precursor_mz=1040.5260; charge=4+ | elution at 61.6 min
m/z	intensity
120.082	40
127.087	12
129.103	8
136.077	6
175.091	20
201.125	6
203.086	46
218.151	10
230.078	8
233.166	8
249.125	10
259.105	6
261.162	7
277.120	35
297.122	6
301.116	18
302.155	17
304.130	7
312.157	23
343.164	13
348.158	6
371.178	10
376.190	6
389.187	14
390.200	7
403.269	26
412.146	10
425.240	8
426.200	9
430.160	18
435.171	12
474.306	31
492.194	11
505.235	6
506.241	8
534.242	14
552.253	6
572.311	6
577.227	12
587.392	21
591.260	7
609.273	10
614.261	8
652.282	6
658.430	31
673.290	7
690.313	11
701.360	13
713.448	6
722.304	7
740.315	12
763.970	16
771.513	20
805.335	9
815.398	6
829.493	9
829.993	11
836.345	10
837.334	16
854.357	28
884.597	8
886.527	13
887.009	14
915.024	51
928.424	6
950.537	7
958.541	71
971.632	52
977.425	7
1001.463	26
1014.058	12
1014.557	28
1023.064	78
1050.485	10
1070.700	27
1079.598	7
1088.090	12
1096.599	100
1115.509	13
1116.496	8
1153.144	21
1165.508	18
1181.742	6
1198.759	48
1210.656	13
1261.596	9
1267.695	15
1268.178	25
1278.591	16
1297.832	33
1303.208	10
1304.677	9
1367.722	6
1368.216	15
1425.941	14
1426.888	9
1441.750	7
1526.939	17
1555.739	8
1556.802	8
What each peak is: 218.151 (y(2) +AK), 403.269 (y(4) +GK), 474.306 (y(5) +A), 587.392 (y(6) +L), 658.430 (y(7) +A), 771.513 (y(8) +L), 884.597 (y(9) +L), 971.632 (y(10) +S), 1070.700 (y(11) +V), 1198.759 (y(12) +Q), 1297.832 (y(13) +V), 713.448 (y(14)^2 +Q), 1526.939 (y(15) +T), 763.970 (y(15)^2), 829.493 (y(16)^2 +M), 915.024 (y(18)^2 +GN), 958.541 (y(19)^2 +S), 1023.064 (y(20)^2 +E), 1096.599 (y(21)^2 +F), 1153.144 (y(22)^2 +L), 1210.656 (y(23)^2 +D), 1367.722 (y(26)^2 +EAN), 203.086 (b(2) +AM), 302.155 (b(3) +V), 389.187 (b(4) +S), 552.253 (b(5) +Y), 609.273 (b(6) +G), 740.315 (b(7) +M), 854.357 (b(8) +N), 1050.485 (b(10) +PV), 1165.508 (b(11) +D), 1278.591 (b(12) +L), 129.103 (y(1)-H2O), 201.125 (y(2)-NH3), 1181.742 (y(12)-NH3), 1014.058 (y(20)-H2O^2), 1014.557 (y(20)-NH3^2), 1088.090 (y(21)-NH3^2), 371.178 (b(4)-H2O), 534.242 (b(5)-H2O), 591.260 (b(6)-H2O), 722.304 (b(7)-H2O), 836.345 (b(8)-H2O), 837.334 (b(8)-NH3), 175.091 (a(2)), 230.078 (ND internal), 233.166 (LF-CO internal), 249.125 (FE-CO internal), 259.105 (SGN internal), 261.162 (LF internal), 277.120 (FE internal), 301.116 (AND internal), 312.157 (PVD internal), 343.164 (NDL internal), 348.158 (FEA internal), 376.190 (DLF internal), 425.240 (PVDL internal), 426.200 (NPVD internal), 430.160 (EAND internal), 505.235 (DLFE internal), 572.311 (PVDLF internal), 701.360 (PVDLFE internal), 120.082 (immonium F), 136.077 (immonium Y), 829.993 (y(16)^2 13C), 1368.216 (y(26)^2 13C)
ID: AMVSYGMNPVDLFEANDLFESGNMTQVQVSLLALAGKAK
How sure: very strong, 99%
Also possible: n/a
PTMs: none
Monoisotopic mass: 4158.0476 Da
Mass error: +6.6 ppm
Explained intensity: 79%
From protein: Calponin-2 (CNN2, Q99439)
Residues: 94-132
Order not fixed by the main ion series: A1-M2, P9-V10, E14-N16, G22-N23, G36-K37, A38-K39

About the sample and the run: Sample organism: Homo sapiens. The digest was prepared with trypsin. Fragmentation used: HCD.